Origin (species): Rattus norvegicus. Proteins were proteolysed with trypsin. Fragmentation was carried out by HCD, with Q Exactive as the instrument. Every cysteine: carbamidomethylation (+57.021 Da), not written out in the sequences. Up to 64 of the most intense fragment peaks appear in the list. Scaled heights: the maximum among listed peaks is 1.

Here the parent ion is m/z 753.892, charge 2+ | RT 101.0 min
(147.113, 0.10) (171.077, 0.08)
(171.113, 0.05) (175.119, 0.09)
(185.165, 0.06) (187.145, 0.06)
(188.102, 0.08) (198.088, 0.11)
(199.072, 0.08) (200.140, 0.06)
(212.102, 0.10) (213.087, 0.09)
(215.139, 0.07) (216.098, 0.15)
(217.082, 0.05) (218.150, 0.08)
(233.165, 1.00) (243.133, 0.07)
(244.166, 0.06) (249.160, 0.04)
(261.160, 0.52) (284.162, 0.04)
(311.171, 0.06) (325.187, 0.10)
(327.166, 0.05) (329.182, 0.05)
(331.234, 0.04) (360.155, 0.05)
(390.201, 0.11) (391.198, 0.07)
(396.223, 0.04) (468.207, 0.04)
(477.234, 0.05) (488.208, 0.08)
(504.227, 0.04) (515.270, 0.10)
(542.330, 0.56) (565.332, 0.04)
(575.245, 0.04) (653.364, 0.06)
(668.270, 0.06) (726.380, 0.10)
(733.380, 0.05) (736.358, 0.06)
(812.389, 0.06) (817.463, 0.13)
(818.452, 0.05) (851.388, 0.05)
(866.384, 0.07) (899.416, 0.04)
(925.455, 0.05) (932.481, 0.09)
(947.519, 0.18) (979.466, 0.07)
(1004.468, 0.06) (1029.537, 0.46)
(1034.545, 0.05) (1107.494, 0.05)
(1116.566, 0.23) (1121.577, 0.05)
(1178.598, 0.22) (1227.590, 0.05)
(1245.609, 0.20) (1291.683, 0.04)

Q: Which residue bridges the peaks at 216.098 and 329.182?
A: The observed gap, 113.084, agrees with the residue mass of leucine or isoleucine (L/I), 113.084.

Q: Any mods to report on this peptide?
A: No, none.

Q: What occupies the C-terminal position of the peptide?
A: Lysine (K).

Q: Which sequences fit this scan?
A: NTIGSSPVADFSAIK
How sure: near certain

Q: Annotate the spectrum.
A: 147.113 y1, 188.102 a2, 198.088 b2-H2O, 199.072 b2-NH3, 216.098 b2, 311.171 b3-H2O, 329.182 b3, 331.234 y3, 565.332 y5, 733.380 y7-H2O, 947.519 y9, 1034.545 y10, 1121.577 y11, 1178.598 y12, 1291.683 y13
Further peaks fit a co-eluting peptide: FLESPDFQPNIAK [z=2] - 218.150 y2, 261.160 b2, 390.201 b3, 477.234 b4, 542.330 y5, 932.481 y8, 1029.537 y9, 1116.566 y10, 1245.609 y11